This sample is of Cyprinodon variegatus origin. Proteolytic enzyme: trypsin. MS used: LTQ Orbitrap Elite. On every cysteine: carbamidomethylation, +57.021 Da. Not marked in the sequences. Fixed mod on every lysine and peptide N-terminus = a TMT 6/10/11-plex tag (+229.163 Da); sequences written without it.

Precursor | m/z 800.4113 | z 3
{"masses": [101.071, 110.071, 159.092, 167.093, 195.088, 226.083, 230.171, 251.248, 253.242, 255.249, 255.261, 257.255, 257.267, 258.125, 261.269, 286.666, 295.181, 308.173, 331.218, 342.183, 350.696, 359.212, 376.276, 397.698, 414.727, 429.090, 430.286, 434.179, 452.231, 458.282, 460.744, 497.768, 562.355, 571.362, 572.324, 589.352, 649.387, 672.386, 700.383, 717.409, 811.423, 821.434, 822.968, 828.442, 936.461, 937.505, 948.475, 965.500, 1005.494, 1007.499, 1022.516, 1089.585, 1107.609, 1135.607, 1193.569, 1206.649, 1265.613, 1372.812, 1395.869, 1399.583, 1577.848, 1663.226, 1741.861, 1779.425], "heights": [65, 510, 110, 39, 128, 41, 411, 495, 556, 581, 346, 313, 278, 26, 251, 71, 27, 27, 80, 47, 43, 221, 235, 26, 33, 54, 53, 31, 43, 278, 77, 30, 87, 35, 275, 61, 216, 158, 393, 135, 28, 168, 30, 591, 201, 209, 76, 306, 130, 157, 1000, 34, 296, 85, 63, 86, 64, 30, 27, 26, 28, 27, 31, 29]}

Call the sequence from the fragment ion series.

For precursor m/z 800.4113 and charge 3+: neutral mass 2398.212 Da.

Reading the y ions from the C-terminus, with water plus a proton (19.018) as the start:
y1 376.276: +357.258 = K(+229.16)
y2 562.355: +186.079 = W
y3 649.387: +87.032 = S
y5 821.434: +172.047 = a gap, perhaps D + G
y6 936.461: +115.027 = a gap consistent with D
y7 1007.499: +71.038 = A
y8 1193.569: +186.070 = W
Going from the last y ion to the whole peptide (MH+): 1205.65 = a gap, left open

We read the b series from the N-terminus, starting from a proton (1.007):
b1 359.212: +358.205 = E with the terminal +229.16
b2 458.282: +99.070 = V
b3 572.324: +114.042 = N
b4 700.383: +128.059 = Q
b5 828.442: +128.059 = Q
b6 965.500: +137.058 = H
b7 1022.516: +57.016 = G
b8 1135.607: +113.091 = L/I
b9 1206.649: +71.042 = A

These steps get as far as EVNQQHGLAWA<115.027><172.047>SWK, leaving the gaps open. L stands for leucine or isoleucine, which have the same mass.

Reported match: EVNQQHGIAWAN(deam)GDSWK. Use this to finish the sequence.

N(deam) accounts for the 115.027 gap (calc. 115.027).
GD accounts for the 172.047 gap (calc. 172.048).
The peptide's calculated mass is 2398.207 Da.

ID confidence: almost certain
Peak labels:
| m/z | ion |
|---|---|
| 376.28 | y1 |
| 562.36 | y2 |
| 649.39 | y3 |
| 821.43 | y5 |
| 936.46 | y6 |
| 1007.50 | y7 |
| 1193.57 | y8 |
| 359.21 | b1 |
| 458.28 | b2 |
| 572.32 | b3 |
| 700.38 | b4 |
| 828.44 | b5 |
| 965.50 | b6 |
| 1022.52 | b7 |
| 1135.61 | b8 |
| 1206.65 | b9 |
| 948.48 | b6-NH3 |
| 1005.49 | b7-NH3 |
| 331.22 | a1 |
| 430.29 | a2 |
| 672.39 | a4 |
| 937.51 | a6 |
| 1107.61 | a8 |
| 167.09 | internal HG-CO |
| 195.09 | internal HG |
| 258.13 | internal AW |
| 308.17 | internal HGI |
| 101.07 | imm. Q |
| 110.07 | imm. H |
| 159.09 | imm. W |
| 230.17 | tag ion |